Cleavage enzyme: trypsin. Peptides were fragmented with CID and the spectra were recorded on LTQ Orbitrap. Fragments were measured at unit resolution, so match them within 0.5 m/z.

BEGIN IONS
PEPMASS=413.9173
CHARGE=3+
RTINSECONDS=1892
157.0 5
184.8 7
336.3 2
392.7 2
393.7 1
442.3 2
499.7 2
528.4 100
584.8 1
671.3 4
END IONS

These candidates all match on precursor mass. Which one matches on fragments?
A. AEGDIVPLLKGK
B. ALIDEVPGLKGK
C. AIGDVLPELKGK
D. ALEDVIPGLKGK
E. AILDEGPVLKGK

Select C (AIGDVLPELKGK).

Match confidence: firm, 99%
Peak labels: 671.3 (y6); 442.3 (y8++); 499.7 (y9++); 528.4 (y10++); 157.0 (a2)